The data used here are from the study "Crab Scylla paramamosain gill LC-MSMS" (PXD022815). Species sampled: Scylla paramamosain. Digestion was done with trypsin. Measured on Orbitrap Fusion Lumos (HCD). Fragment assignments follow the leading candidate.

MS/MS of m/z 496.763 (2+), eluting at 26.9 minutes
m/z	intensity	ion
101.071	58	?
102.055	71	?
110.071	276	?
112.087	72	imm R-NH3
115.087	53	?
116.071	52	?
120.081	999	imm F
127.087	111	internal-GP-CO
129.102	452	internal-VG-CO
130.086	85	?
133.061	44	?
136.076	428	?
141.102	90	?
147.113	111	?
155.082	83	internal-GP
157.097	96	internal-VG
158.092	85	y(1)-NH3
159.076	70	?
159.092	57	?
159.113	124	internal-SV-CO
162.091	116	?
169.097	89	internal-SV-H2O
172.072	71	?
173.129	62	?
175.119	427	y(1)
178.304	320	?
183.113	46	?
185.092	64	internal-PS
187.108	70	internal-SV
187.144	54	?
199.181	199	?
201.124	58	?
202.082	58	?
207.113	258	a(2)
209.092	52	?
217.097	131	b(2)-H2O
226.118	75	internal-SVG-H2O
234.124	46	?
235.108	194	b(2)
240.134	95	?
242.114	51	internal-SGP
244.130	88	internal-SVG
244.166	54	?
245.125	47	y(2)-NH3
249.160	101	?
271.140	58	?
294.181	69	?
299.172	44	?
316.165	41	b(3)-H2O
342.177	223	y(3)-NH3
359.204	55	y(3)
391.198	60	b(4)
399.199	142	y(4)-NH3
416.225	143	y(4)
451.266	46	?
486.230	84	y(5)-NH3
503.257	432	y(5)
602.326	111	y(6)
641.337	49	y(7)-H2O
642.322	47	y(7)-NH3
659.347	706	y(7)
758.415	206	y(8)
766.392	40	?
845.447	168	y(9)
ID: FSVGVSGPSR
Confidence in the match: firm
Not ruled out: none
Elemental formula: C43H69N13O14
Share of listed intensity explained: 67%
Bonds covered: 8 of 9
Protein match: Homogentisate 1,2-dioxygenase (O3P69_009501, A0AAW0SU86)
Location: 186-195
Protein's organism: Scylla paramamosain
Order not fixed by the main ion series: P8-S9